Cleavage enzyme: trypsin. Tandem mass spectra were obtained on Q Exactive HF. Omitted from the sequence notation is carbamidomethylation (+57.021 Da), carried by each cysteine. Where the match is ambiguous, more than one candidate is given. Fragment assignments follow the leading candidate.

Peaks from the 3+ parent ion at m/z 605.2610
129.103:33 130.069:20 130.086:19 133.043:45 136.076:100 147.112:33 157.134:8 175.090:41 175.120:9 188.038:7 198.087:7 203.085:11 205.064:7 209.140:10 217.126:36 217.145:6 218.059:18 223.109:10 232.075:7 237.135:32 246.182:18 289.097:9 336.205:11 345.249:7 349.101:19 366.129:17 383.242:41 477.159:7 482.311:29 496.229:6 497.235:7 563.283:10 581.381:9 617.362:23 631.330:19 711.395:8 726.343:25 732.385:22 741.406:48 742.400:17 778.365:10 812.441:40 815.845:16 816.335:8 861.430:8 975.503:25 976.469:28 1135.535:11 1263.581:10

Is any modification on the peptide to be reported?
Nope.

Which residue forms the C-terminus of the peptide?
K = lysine.

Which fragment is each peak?
m/z 147.112: y1
m/z 246.182: y2
m/z 383.242: y3
m/z 482.311: y4
m/z 581.381: y5
m/z 741.406: y6
m/z 812.441: y7
m/z 975.503: y8
m/z 1135.535: y9
m/z 1263.581: y11
m/z 726.343: y13 2+
m/z 203.085: b2
m/z 129.103: y1-H2O
m/z 130.086: y1-NH3
m/z 175.090: a2
m/z 209.140: int(VH-CO)
m/z 218.059: int(CG)
m/z 232.075: int(AC)
m/z 237.135: int(VH)
m/z 289.097: int(ACG)
m/z 336.205: int(VVH)
m/z 349.101: int(CGM)
m/z 133.043: immonium C(cam)
m/z 136.076: immonium Y

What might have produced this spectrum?
MACGMGACYACVVHVK, 0.99
Apparently also in the isolation window: DGKVYYLDEDSGQVVK, 3+, precursor 605.63. Ions: y3 345.249, b5 563.283, y6 617.362, y7 732.385, y8 861.430